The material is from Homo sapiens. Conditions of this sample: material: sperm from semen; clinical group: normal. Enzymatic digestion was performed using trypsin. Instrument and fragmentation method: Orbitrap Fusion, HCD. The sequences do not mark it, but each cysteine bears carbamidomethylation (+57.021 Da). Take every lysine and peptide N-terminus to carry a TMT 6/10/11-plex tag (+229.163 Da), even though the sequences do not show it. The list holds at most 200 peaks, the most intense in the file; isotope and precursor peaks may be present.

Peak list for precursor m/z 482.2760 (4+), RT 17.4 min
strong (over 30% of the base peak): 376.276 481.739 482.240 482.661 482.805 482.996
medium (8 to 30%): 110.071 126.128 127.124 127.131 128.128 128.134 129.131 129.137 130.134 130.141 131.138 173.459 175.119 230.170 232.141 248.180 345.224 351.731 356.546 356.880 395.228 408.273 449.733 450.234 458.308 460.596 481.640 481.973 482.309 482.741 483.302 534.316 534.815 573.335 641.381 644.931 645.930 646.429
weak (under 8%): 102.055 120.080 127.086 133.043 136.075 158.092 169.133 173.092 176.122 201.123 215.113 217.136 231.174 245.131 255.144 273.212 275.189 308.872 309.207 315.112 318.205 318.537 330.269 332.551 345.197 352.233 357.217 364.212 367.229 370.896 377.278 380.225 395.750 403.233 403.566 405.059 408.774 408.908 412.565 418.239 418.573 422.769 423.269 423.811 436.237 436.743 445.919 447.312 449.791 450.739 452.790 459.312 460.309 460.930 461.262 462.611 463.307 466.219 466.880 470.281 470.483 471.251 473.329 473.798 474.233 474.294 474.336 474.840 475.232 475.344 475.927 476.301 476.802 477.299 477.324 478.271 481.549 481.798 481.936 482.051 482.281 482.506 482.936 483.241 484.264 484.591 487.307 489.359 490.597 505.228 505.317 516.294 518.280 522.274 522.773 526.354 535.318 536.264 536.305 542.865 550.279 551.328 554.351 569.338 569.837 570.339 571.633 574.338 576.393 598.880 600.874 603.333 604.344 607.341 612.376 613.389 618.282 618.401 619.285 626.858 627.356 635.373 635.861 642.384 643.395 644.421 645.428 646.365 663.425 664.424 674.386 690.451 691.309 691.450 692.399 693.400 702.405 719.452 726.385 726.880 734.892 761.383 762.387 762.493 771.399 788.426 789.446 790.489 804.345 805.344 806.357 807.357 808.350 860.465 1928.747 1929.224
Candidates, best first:
1) KDLHDANTDLIGR: 0.98
Precursor mass error: +0.7 ppm
Matched intensity: 30%
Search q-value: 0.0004
Species: Homo sapiens
Measured neutral mass: 1925.075 Da
Fragment ions: {"356.55": "b(5)+++", "110.07": "imm H", "230.17": "cleaved tag", "534.32": "b(5)++", "130.13": "reporter ion", "127.12": "reporter ion", "128.13": "reporter ion", "129.13": "reporter ion", "408.27": "b(3)++", "175.12": "y(1)+", "128.13": "reporter ion", "458.31": "y(4)+", "573.34": "y(5)+", "351.73": "b(2)++", "127.13": "reporter ion", "131.14": "reporter ion", "345.22": "y(3)+", "130.14": "reporter ion", "126.13": "reporter ion", "356.88": "b(5)+++ isotope", "129.14": "reporter ion", "534.82": "b(5)++ isotope", "232.14": "y(2)+", "318.21": "b(4)+++", "380.23": "b(6)+++", "788.43": "y(7)+", "626.86": "b(7)++", "476.80": "b(4)++", "408.77": "b(3)++ isotope", "418.24": "b(7)+++", "352.23": "b(2)++ isotope", "734.89": "b(9)++", "418.57": "b(7)+++ isotope", "674.39": "y(6)+", "569.84": "b(6)++", "574.34": "y(5)+ isotope", "627.36": "b(7)++ isotope", "459.31": "y(4)+ isotope", "318.54": "b(4)+++ isotope", "771.40": "y(7)-NH3+", "477.30": "b(4)++ isotope", "570.34": "b(6)++ isotope", "726.88": "b(9)-NH3++ isotope", "726.39": "b(9)-NH3++", "158.09": "y(1)-NH3+", "357.22": "b(5)+++ 2nd isotope", "215.11": "y(2)-NH3+", "231.17": "cleaved tag isotope", "535.32": "b(5)++ 2nd isotope", "176.12": "y(1)+ isotope"}